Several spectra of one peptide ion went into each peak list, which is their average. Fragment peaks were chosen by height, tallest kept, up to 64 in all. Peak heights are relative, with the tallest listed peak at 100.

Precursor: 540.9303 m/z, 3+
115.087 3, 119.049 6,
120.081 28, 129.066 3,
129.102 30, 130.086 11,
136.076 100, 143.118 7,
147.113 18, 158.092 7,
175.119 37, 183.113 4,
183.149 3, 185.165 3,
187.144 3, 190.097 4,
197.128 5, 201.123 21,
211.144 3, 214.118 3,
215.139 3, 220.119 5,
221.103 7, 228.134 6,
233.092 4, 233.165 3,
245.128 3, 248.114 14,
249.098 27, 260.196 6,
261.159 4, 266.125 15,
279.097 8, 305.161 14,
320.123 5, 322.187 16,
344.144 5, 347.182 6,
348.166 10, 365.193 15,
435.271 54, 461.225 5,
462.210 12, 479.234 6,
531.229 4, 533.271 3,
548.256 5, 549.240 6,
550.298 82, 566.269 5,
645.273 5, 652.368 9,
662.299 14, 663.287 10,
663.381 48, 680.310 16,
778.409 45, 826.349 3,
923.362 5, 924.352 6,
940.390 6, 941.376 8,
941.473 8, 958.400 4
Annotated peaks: [(175.119, "y_1"), (322.187, "y_2"), (435.271, "y_3"), (550.298, "y_4"), (663.381, "y_5"), (778.409, "y_6"), (941.473, "y_7"), (266.125, "b_2"), (365.193, "b_3"), (479.234, "b_4"), (566.269, "b_5"), (680.310, "b_6"), (958.400, "b_8"), (158.092, "y_1-NH3"), (305.161, "y_2-NH3"), (533.271, "y_4-NH3"), (248.114, "b_2-H2O"), (249.098, "b_2-NH3"), (347.182, "b_3-H2O"), (348.166, "b_3-NH3"), (461.225, "b_4-H2O"), (462.210, "b_4-NH3"), (548.256, "b_5-H2O"), (549.240, "b_5-NH3"), (662.299, "b_6-H2O"), (663.287, "b_6-NH3"), (826.349, "b_7-NH3"), (940.390, "b_8-H2O"), (941.376, "b_8-NH3"), (214.118, "internal VN"), (233.165, "internal LF-CO"), (261.159, "internal LF"), (279.097, "internal YD"), (344.144, "internal DID"), (120.081, "imm F"), (136.076, "imm Y")]
Candidate peptides: {"QHVNSNYDIDLFR": "99%"}
Elemental formula: C71H105N21O23
Backbone bonds with an ion: 11 of 12
Protein match: Alanine--tRNA ligase (alaS, P00957)
Location: 249-261
Organism: Escherichia coli
Order not fixed by the main ion series: Q1-H2

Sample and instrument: Sample species: Escherichia coli. MS2 fragmentation method: HCD.